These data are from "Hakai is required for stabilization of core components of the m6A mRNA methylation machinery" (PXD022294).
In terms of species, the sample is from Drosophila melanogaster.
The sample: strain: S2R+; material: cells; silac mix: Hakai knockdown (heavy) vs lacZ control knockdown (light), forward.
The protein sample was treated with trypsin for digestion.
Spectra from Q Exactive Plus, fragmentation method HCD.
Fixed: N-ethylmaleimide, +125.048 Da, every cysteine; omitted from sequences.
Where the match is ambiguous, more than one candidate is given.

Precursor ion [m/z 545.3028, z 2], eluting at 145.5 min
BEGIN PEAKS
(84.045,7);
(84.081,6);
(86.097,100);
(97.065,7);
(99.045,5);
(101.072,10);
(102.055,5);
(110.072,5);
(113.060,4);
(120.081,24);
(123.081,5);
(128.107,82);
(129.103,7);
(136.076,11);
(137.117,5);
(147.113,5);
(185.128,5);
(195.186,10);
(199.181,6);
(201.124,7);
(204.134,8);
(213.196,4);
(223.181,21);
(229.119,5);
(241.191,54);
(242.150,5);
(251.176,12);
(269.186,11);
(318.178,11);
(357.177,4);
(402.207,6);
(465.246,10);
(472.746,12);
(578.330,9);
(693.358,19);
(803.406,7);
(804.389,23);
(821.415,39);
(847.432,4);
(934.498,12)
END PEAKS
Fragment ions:
ion	m/z
imm. Q-NH3	84.05
imm. K-NH3	84.08
imm. L/I	86.10
imm. Q	101.07
imm. F	120.08
a1	128.11
y1-H2O	129.10
y1	147.11
DL-CO internal	201.12
y2	204.13
DL internal	229.12
a2	241.19
LQ internal	242.15
b2-H2O	251.18
b2	269.19
y3	318.18
LQD internal	357.18
y7-H2O^2	402.21
y4	465.25
y5	578.33
y6	693.36
y7-H2O	803.41
y7-NH3	804.39
y7	821.42
y8	934.50
Assignment: [+42.0106]-LLQDLFNGK [0.75]
Precursor neutral mass: 1088.591 Da